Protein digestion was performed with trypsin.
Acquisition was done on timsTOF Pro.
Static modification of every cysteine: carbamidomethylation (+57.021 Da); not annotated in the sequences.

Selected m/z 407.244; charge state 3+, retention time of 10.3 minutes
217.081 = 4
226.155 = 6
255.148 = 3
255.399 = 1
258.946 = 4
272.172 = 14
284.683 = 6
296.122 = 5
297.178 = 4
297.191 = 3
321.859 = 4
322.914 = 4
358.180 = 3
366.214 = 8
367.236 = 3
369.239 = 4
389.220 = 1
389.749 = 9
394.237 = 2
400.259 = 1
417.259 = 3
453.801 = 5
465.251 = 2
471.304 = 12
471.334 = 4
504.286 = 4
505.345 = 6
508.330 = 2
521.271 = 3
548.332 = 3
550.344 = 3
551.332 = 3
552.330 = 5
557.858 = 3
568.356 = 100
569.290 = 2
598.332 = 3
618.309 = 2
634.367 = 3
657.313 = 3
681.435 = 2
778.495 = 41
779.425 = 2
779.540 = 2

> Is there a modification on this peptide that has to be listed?
No, there is none to report.

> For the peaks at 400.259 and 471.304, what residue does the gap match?
With a residue mass of 71.037, alanine (A) matches the gap of 71.045.

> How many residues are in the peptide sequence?
11 residues long.

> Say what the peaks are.
y2 +PR at 272.172, y3 +K at 400.259, y4 +A at 471.304, y5 +P at 568.356, y5 2+ at 284.683, y6 +I at 681.435, y7 +P at 778.495, y7 2+ at 389.749, y8 2+ +K at 453.801, b2 +SE at 217.081, y2-NH3 at 255.148, y5-NH3 at 551.332, b3-H2O at 296.122, b5-H2O at 521.271, b6-H2O at 634.367, b7-H2O 2+ at 366.214, int PK at 226.155, int PAK at 297.191

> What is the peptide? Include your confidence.
SEPKPIPAKPR [very strong]